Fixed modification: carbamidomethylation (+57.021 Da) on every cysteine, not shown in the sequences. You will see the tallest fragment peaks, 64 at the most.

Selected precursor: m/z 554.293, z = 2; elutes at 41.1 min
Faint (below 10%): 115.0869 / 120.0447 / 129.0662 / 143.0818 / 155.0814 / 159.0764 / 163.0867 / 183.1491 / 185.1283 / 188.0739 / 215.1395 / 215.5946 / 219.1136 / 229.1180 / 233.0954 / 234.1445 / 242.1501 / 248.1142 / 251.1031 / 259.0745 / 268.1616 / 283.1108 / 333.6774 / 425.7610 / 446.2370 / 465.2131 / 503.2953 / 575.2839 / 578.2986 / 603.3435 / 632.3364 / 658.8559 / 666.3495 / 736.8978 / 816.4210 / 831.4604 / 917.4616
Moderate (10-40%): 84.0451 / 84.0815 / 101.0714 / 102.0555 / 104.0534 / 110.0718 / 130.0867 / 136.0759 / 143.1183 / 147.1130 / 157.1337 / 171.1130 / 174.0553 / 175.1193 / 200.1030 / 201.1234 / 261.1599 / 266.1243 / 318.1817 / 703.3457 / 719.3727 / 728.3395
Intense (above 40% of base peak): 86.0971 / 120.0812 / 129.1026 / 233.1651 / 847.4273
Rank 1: FLGASESAAVR
Match probability: 99%
Alternative assignments: n/a
Modified residues: none
Calculated mass: 1106.5720 Da
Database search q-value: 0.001
Protein match: Glutathione synthetase (GSS, D8LRH4)
Observed mass: 1106.571 Da
Stretches of unproven order: F1-L2, S7-V10
Fragment annotation: 84.0451: imm. E-H2O | 86.0971: imm. L/I | 102.0555: imm. E | 120.0812: imm. F | 175.1193: y1 | 233.1651: a2 | 242.1501: internal LGA | 261.1599: b2 | 318.1817: b3 | 503.2953: y5 | 632.3364: y6 | 719.3727: y7 | 847.4273: y9

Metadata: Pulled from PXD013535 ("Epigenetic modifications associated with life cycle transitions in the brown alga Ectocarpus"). Species of origin: Ectocarpus siliculosus. The sample: strain: Ec32; material: histones from isolated nuclei; extract: acid-extracted histones, SDS-PAGE gel band, protease digest. Protease for the digest: trypsin. The peptide ions were fragmented by HCD; the mass spectrometer was Q Exactive HF-X.